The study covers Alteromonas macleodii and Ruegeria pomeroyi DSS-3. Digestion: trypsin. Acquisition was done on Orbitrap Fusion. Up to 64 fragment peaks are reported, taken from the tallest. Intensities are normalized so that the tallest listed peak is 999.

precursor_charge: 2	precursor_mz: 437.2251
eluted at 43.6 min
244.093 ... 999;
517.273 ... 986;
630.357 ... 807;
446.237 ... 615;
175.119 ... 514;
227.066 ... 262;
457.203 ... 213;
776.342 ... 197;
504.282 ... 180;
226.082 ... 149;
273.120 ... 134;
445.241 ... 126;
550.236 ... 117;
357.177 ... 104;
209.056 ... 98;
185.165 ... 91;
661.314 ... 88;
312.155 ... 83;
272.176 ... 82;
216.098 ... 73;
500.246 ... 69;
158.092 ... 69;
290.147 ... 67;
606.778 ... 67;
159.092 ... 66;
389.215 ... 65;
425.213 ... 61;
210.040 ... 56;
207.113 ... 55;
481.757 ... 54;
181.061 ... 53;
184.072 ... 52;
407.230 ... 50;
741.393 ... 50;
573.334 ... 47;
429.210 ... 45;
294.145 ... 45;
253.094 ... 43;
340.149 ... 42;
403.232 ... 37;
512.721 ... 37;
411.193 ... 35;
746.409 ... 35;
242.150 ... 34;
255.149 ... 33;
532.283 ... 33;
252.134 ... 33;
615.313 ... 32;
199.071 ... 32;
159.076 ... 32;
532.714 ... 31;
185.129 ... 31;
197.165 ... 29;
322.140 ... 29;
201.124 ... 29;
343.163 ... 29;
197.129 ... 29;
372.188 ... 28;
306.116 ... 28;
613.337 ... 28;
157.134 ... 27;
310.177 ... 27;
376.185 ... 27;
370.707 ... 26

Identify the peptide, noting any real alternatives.
DQLAGVDR - very strong, 99%

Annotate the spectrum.
244.093 = b(2) | 517.273 = y(5) | 630.357 = y(6) | 446.237 = y(4) | 175.119 = y(1) | 227.066 = b(2)-NH3 | 226.082 = b(2)-H2O | 273.120 = y(2)-NH3 | 357.177 = b(3) | 216.098 = a(2) | 500.246 = y(5)-NH3 | 158.092 = y(1)-NH3 | 290.147 = y(2) | 389.215 = y(3) | 741.393 = y(7)-NH3 | 429.210 = y(4)-NH3 | 340.149 = b(3)-NH3 | 242.150 = internal-QL | 185.129 = internal-LA | 343.163 = internal-AGVD | 372.188 = y(3)-NH3 | 157.134 = internal-LA-CO | 370.707 = y(7)-H2O^2+

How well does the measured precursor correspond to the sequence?
theoretical_mz=437.2249; error=+0.5 ppm.